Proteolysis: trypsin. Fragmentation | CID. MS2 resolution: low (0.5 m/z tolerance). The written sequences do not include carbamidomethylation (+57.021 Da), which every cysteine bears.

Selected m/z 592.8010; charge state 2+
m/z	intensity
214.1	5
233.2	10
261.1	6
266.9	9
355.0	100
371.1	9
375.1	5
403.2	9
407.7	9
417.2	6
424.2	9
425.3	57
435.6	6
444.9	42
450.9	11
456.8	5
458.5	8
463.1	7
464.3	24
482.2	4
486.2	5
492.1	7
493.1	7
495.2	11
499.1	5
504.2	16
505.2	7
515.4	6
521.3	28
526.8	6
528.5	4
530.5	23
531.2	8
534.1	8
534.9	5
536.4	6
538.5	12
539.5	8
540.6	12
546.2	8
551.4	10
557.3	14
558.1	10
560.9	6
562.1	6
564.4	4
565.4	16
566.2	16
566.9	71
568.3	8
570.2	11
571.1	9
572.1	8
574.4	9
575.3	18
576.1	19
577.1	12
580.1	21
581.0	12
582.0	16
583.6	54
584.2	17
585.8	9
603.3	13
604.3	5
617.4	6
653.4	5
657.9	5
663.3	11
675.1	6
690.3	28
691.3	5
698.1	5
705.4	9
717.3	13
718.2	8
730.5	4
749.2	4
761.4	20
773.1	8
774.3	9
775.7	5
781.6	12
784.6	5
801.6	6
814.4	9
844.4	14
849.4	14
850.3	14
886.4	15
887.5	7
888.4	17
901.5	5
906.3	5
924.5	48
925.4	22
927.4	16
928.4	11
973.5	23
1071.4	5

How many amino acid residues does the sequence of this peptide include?
It has 10 residues.

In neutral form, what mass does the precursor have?
1183.587 Da, obtained as 2 × (m/z − 1.00728).

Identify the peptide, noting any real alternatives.
LFYASVEEAR 0.99

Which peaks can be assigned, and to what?
ion	m/z
a2	233.2
b2	261.1
y3	375.1
b3	424.2
y4-H2O	486.2
b4	495.2
y4	504.2
y4 M+1	505.2
y9(2+)	536.4
b5-H2O	564.4
p-H2O(2+)	583.6
y5	603.3
y5 M+1	604.3
a6	653.4
b6-H2O	663.3
y6	690.3
y6 M+1	691.3
y7	761.4
y8	924.5
y8 M+1	925.4
y9	1071.4

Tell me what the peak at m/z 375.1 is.
What appears at m/z 375.1 is y3, namely the last 3 residues (EAR), charge 1+.

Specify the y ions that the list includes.
y3, y4, y5, y6, y7, y8 and y9.